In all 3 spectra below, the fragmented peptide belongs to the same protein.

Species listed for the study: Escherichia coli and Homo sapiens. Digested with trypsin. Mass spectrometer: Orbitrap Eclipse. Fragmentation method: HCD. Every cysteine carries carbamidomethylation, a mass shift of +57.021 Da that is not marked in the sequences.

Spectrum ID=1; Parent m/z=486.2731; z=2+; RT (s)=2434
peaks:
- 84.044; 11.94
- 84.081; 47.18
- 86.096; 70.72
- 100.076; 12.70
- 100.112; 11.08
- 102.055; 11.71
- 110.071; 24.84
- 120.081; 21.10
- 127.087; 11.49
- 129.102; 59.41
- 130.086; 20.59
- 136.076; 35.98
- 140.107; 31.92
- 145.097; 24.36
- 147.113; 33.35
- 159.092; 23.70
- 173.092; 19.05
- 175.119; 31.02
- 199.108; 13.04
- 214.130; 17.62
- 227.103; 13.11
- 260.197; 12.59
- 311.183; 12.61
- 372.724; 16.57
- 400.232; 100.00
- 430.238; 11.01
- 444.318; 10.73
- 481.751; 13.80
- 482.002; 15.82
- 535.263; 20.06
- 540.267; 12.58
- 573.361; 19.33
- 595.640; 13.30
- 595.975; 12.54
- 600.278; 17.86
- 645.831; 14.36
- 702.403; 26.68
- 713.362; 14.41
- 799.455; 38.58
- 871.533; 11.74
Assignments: 147.113 -> y1 +K, 260.197 -> y2 +L, 444.318 -> y3 +K(prop), 573.361 -> y4 +E, 702.403 -> y5 +E, 799.455 -> y6 +P, 400.232 -> y6^2, 173.092 -> b2 +AT, 129.102 -> y1-18, 130.086 -> y1-17, 145.097 -> a2, 540.267 -> internal-PEEK(prop), 84.044 -> imm E-18, 84.081 -> imm K-17, 86.096 -> imm L/I, 102.055 -> imm E
Likeliest peptide: ATPEEK(prop)LK
Match confidence: fairly confident

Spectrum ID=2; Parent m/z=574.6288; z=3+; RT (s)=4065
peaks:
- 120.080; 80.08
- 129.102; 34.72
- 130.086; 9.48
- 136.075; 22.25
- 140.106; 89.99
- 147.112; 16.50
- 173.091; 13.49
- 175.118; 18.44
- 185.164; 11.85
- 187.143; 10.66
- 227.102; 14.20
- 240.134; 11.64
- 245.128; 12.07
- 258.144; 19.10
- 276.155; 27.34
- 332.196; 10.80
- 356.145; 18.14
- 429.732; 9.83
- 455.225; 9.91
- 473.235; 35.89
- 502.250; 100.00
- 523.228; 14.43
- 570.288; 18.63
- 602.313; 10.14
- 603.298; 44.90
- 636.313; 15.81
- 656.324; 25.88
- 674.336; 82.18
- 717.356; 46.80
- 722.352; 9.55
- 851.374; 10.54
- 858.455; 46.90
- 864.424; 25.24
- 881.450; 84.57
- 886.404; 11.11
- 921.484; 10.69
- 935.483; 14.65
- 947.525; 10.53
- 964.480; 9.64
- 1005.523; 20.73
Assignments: 147.112 -> y1 +K, 276.155 -> y2 +E, 502.250 -> y4 +PE, 603.298 -> y5 +T, 674.336 -> y6 +A, 858.455 -> y7 +K(prop), 429.732 -> y7^2, 1005.523 -> y8 +F, 473.235 -> b4, 570.288 -> b5 +P, 717.356 -> b6 +F, 864.424 -> b7 +F, 129.102 -> y1-18, 130.086 -> y1-17, 258.144 -> y2-18, 656.324 -> y6-18, 240.134 -> b2-17, 120.080 -> b2-18^2, 455.225 -> b4-18, 173.091 -> internal-AT, 227.102 -> internal-EP, 245.128 -> internal-PF, 332.196 -> internal-FK(prop), 356.145 -> internal-PEE
Likeliest peptide: KQSEPFFK(prop)ATPEEK
Match confidence: fairly confident

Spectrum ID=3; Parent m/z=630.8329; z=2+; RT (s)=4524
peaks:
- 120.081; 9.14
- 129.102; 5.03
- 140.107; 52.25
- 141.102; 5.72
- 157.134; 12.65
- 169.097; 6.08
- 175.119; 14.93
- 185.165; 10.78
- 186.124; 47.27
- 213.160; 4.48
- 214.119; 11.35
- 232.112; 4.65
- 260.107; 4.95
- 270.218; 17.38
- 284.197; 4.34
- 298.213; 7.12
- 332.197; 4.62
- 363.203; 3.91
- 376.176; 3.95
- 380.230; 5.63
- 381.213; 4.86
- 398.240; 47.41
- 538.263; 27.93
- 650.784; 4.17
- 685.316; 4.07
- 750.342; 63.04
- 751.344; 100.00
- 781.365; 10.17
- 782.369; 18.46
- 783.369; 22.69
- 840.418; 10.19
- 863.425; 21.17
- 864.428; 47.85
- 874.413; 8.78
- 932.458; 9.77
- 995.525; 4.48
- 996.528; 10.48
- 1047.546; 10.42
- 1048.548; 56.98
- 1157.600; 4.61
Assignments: 175.119 -> y1 +R, 538.263 -> y4 +AYE, 750.342 -> y6 +PD, 863.425 -> y7 +L, 1047.546 -> y8 +K(prop), 214.119 -> b2 +NV, 398.240 -> b3 +K(prop), 380.230 -> b3-18, 381.213 -> b3-17, 186.124 -> a2
Likeliest peptide: NVK(prop)LPDAYER
Match confidence: fairly confident

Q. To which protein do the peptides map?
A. Glucose-6-phosphate 1-dehydrogenase (G6PD, P11413, Homo sapiens).

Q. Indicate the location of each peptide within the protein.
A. KQSEPFFKATPEEK (82-95), ATPEEKLK (90-97), NVKLPDAYER (430-439).

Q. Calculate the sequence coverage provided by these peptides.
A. The peptides include 26 of the 515 residues of the protein (5%).